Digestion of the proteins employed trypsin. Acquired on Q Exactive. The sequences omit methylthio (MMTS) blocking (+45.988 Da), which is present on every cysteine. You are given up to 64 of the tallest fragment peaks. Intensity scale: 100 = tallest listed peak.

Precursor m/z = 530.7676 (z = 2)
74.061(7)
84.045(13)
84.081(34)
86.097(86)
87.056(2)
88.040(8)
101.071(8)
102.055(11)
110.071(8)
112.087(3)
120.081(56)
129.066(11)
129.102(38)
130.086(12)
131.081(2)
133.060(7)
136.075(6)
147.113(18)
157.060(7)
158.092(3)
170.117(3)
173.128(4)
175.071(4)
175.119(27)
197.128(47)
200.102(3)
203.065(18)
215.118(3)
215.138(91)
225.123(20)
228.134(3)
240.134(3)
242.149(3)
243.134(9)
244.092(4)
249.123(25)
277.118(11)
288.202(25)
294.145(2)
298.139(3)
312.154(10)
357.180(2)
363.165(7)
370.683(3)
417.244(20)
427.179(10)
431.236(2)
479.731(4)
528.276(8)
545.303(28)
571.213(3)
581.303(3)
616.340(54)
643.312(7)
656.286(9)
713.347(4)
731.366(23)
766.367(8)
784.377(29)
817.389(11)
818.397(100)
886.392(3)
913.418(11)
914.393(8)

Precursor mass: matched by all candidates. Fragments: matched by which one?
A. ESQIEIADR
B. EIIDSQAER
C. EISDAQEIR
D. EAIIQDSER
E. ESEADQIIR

EISDAQEIR, listed as C. The b and y ions that match come to 1 for A, 3 for B, 8 for C, 1 for D and 2 for E.

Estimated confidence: very high
Ions assigned: 84.045 is imm. E-H2O | 86.097 is imm. L/I | 88.040 is imm. D | 101.071 is imm. Q | 102.055 is a1 | 112.087 is imm. R-NH3 | 158.092 is y1-NH3 | 175.071 is internal SD-CO | 175.119 is y1 | 200.102 is internal AQ | 203.065 is internal SD | 215.138 is a2 | 225.123 is b2-H2O | 243.134 is b2 | 288.202 is y2 | 312.154 is b3-H2O | 357.180 is y6-H2O++ | 417.244 is y3 | 427.179 is b4-H2O | 528.276 is y4-NH3 | 545.303 is y4 | 616.340 is y5 | 731.366 is y6 | 818.397 is y7